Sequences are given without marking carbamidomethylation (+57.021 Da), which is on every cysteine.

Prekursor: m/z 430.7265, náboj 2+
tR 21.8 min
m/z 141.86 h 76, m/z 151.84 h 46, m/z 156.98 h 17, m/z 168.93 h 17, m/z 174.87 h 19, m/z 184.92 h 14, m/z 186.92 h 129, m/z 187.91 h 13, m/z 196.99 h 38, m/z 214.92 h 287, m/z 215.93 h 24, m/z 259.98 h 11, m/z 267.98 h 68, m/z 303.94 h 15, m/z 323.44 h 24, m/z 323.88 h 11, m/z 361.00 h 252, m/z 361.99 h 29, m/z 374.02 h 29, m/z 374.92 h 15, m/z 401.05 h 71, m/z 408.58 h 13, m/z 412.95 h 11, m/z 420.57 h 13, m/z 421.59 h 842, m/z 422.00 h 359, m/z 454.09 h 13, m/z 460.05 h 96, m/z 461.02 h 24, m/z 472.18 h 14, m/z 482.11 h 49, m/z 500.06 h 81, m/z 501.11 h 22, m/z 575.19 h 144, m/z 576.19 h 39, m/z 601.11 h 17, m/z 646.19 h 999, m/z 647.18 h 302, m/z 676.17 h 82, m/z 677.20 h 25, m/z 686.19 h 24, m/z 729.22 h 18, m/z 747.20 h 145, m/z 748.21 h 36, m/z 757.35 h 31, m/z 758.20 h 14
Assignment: LTADVGER
Probability correct: 99%
Not ruled out: -
PTMs: none
Formula: C35H61N11O14
Monoisotopic mass: 859.4399 Da
Matched intensity: 81%
Cleavages seen: 6 of 7
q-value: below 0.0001
Neutral mass: 859.438 Da
Order taken from the database: G6-E7
Marked peaks: 186.92 (a2); 196.99 (b2-H2O); 214.92 (b2); 267.98 (b3-H2O); 323.44 (y6²⁺); 361.00 (y3); 361.99 (y3 iso1); 374.02 (y7²⁺); 401.05 (b4); 421.59 (precursor-H2O²⁺); 460.05 (y4); 461.02 (y4 iso1); 482.11 (b5-H2O); 500.06 (b5); 501.11 (b5 iso1); 575.19 (y5); 576.19 (y5 iso1); 646.19 (y6); 647.18 (y6 iso1); 686.19 (b7); 747.20 (y7); 748.21 (y7 iso1)

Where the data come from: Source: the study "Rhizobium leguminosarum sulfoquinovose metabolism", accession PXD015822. The sample material stems from Rhizobium cf. leguminosarum. The sample: material: whole cell lysate; treatment: sulfoquinovose. The proteins underwent trypsin digestion. Setup: LTQ Orbitrap Elite, CID. Expect fragment mass errors of up to 0.5 m/z.